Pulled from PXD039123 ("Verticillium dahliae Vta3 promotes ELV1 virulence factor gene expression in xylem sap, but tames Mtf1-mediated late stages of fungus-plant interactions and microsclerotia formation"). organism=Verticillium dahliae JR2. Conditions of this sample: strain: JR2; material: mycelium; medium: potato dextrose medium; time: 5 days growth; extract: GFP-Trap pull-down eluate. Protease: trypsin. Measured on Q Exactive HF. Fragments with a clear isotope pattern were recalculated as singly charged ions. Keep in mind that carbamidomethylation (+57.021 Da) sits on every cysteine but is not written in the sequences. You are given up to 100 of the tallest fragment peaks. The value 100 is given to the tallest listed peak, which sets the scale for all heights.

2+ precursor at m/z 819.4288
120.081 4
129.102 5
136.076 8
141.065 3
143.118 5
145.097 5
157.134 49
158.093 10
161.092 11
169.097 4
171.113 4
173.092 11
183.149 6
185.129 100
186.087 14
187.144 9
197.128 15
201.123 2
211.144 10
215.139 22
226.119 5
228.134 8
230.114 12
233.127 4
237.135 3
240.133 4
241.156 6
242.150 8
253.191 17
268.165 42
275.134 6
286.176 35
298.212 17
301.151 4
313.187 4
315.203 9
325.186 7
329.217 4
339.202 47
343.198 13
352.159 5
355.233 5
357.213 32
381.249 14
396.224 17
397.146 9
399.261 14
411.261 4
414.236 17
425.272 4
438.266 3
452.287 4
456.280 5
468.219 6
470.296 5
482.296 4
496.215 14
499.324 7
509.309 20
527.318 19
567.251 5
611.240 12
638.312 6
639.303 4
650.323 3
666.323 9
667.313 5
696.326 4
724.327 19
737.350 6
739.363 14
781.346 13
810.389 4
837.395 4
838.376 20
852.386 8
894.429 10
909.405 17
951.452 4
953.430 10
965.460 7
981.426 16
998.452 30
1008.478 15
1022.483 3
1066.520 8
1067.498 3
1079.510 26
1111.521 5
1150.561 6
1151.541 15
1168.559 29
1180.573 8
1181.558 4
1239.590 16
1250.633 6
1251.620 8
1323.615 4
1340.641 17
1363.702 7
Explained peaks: y2 at 161.092, y3 at 275.134, y7 at 739.363, y10 at 998.452, y11 at 1111.521, y12 at 1168.559, y13 at 1239.590, y14 at 1340.641, b2 at 185.129, b3 at 298.212, b4 at 399.261, b5 at 470.296, b6 at 527.318, b13 at 1250.633, b14 at 1363.702, y10-NH3 at 981.426, y12-H2O at 1150.561, y12-NH3 at 1151.541, y14-NH3 at 1323.615, b4-H2O at 381.249, b5-H2O at 452.287, b6-H2O at 509.309, a2 at 157.134, a6 at 499.324, internal-GIG at 228.134, internal-TAG at 230.114, internal-AGI at 242.150, internal-AIT-H2O at 268.165, internal-AIT at 286.176, internal-ITAG at 343.198, internal-DHV at 352.159, internal-AITA at 357.213, internal-GSDH at 397.146
Candidates: {"IAITAGIGSDHVDLNAA": "almost certain, 99%"}
Chemical formula: C70H116N20O25
Theoretical neutral mass: 1636.8420 Da
Mass error: +0.6 ppm
Explained intensity: 51%
Backbone bonds with an ion: 10 of 16
Observed mass: 1636.843 Da
Termini: one end was not made by the enzyme